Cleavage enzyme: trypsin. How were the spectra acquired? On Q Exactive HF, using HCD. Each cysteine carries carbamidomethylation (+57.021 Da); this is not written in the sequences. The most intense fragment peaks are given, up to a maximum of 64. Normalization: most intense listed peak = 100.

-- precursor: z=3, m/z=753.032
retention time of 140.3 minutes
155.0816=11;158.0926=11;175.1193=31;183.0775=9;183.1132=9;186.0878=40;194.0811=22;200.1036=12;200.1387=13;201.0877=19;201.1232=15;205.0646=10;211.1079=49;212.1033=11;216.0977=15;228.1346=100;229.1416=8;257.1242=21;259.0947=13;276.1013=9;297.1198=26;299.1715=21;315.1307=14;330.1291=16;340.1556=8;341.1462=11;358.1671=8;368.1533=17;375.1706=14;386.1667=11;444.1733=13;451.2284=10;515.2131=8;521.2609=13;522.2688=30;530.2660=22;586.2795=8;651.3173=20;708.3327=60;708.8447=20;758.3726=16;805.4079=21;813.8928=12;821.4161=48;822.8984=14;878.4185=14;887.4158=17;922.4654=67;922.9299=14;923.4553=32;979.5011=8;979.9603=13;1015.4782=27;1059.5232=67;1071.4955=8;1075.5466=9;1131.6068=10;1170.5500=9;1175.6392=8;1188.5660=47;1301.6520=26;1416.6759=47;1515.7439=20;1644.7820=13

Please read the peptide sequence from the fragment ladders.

The precursor, m/z 753.032 with charge state 3+, has neutral mass 2256.074 Da.

y ladder, read from the C-terminal end, beginning with water plus a proton (19.018):
y1 175.1193: +156.1015 = R
y3 451.2284: +276.1091 = tentatively E + F, order unknown
y4 522.2688: +71.0404 = A
y5 651.3173: +129.0485 = E
y6 708.3327: +57.0154 = G
y7 821.4161: +113.0834 = L/I
y8 922.4654: +101.0493 = T
y9 1059.5232: +137.0578 = H
y10 1188.5660: +129.0428 = E
y11 1301.6520: +113.0860 = L/I
y12 1416.6759: +115.0239 = D
y13 1515.7439: +99.0680 = V
y14 1644.7820: +129.0381 = E
Last y ion to MH+: 612.30 = residues not identified by this step

b series, N-terminal residue first, counted from a proton (1.007):
b2 228.1346: +227.1273 = tentatively A + R, or L/I + N, or Q + V, order unknown
b3 299.1715: +71.0369 = A

The complement of y 1644.7820 lies 314.14 from b 299.1715: tentatively Q + W, order unknown

Reading, N- to C-terminus: <gap 227.1273>A<gap 314.14>EVDLEHTLGEA<gap 276.1091>R (unresolved stretches are given as masses). Each L may be isoleucine.

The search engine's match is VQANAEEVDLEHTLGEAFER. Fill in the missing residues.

The gap of 227.1273 is VQ, calculated 227.127.
The gap of 314.14 is NAE, calculated 314.123.
The gap of 276.1091 is FE, calculated 276.111.
The whole peptide comes to 2256.066 Da, against 2256.074 measured.

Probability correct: 99%
Fragment assignments:
m/z 158.0926: y1-17
m/z 175.1193: y1
m/z 183.0775: int AE-18
m/z 186.0878: int AN
m/z 200.1036: int QA
m/z 200.1387: a2
m/z 201.0877: int AE
m/z 211.1079: b2-17
m/z 228.1346: b2
m/z 257.1242: int ANA
m/z 259.0947: int EE
m/z 297.1198: int NAE-18
m/z 299.1715: b3
m/z 315.1307: int NAE
m/z 330.1291: int AEE
m/z 386.1667: int ANAE
m/z 444.1733: int NAEE
m/z 451.2284: y3
m/z 521.2609: y9-18^2
m/z 522.2688: y4
m/z 530.2660: y9^2
m/z 586.2795: y10-17^2
m/z 651.3173: y5
m/z 708.3327: y6
m/z 708.8447: y12^2
m/z 758.3726: y13^2
m/z 813.8928: y14-18^2
m/z 821.4161: y7
m/z 822.8984: y14^2
m/z 878.4185: y15-18^2
m/z 887.4158: y15^2
m/z 922.4654: y8
m/z 922.9299: y16^2
m/z 979.9603: y17^2
m/z 1015.4782: y18^2
m/z 1059.5232: y9
m/z 1170.5500: y10-18
m/z 1188.5660: y10
m/z 1301.6520: y11
m/z 1416.6759: y12
m/z 1515.7439: y13
m/z 1644.7820: y14